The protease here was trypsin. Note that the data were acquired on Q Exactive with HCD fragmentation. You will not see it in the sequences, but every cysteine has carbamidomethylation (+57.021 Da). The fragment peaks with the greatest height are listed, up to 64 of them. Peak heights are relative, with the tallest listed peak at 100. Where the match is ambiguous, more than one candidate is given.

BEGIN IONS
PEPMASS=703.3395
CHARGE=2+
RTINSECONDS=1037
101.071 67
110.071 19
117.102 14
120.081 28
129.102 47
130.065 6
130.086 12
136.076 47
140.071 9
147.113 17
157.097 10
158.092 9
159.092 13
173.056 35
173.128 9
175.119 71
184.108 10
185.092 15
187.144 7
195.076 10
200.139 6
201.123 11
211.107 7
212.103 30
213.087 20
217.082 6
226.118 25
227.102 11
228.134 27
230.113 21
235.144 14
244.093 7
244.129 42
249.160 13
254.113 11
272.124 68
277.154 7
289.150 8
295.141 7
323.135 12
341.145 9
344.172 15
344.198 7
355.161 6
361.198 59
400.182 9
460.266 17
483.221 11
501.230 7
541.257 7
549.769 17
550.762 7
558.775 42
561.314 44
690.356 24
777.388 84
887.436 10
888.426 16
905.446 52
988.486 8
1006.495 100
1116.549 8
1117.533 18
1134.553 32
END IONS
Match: DGVQTQSETVWR (prob. 99%)
PTMs: none; Formula: C59H92N18O22; Theoretical neutral mass: 1404.6634 Da; Backbone bonds with an ion: 10 of 11; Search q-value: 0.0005; Observed mass: 1404.664 Da; Residues the ladder does not order: D1-G2
Assignments: 175.12 y1, 361.20 y2, 460.27 y3, 561.31 y4, 690.36 y5, 777.39 y6, 905.45 y7, 1006.50 y8, 1134.55 y9, 173.06 b2, 272.12 b3, 400.18 b4, 501.23 b5, 158.09 y1-NH3, 344.17 y2-NH3, 887.44 y7-H2O, 888.43 y7-NH3, 988.49 y8-H2O, 1116.55 y9-H2O, 1117.53 y9-NH3, 558.78 y9-H2O++, 254.11 b3-H2O, 483.22 b5-H2O, 244.13 a3, 129.10 internal-GV-CO, 157.10 internal-GV, 173.13 internal-TV-CO, 200.14 internal-VQ-CO, 201.12 internal-TV, 212.10 internal-QT-H2O, 217.08 internal-SE, 228.13 internal-VQ, 230.11 internal-QT, 101.07 imm. Q, 159.09 imm. W